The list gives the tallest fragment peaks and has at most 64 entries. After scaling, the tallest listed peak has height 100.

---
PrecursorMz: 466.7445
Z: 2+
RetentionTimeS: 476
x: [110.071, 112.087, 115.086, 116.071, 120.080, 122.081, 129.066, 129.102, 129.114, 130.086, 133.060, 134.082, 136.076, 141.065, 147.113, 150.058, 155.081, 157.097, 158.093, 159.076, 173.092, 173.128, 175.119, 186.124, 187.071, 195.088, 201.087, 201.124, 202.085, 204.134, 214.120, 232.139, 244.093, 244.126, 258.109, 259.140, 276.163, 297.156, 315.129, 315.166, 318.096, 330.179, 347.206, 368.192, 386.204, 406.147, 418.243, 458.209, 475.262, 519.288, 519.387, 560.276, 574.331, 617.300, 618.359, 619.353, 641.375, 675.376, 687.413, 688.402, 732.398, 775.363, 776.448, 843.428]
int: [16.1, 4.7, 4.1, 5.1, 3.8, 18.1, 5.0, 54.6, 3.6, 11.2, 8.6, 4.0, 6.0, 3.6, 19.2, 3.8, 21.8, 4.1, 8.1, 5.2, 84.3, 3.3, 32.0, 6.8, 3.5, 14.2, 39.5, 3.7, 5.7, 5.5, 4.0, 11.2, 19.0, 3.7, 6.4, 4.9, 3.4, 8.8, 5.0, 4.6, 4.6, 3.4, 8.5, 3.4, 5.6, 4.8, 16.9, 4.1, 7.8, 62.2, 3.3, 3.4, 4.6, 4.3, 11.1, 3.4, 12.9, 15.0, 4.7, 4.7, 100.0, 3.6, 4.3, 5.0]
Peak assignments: y1 at 175.119 | y2 at 276.163 | y3 at 347.206 | y4 at 418.243 | y5 at 519.288 | y6 at 618.359 | y7 at 675.376 | y8 at 732.398 | b2 at 201.087 | b3 at 258.109 | b4 at 315.129 | y1-NH3 at 158.093 | y2-NH3 at 259.140 | y3-NH3 at 330.179 | y9-H2O at 843.428 | a2 at 173.092 | internal-GV-CO at 129.102 | internal-GV at 157.097 | internal-EG-CO at 159.076 | internal-VT-CO at 173.128 | internal-EG at 187.071 | internal-VT at 201.124 | internal-GGV at 214.120 | internal-EGG at 244.093 | internal-GGVT at 315.166 | Imm-R-NH3 at 112.087 | Imm-R at 129.114
Candidates, best first: {"AEGGVTAATR": "firm, 99%"}
Calculated mass: 931.4723 Da | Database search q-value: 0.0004 | Residues whose order the peaks leave open: A1-E2

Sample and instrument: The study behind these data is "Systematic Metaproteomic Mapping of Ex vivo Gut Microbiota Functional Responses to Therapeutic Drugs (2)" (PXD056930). Experimental condition: organism: human gut metagenome; material: feces (ex vivo cultured gut microbiota). Digested with trypsin. Fragmentation: HCD; instrument: Orbitrap Exploris 480.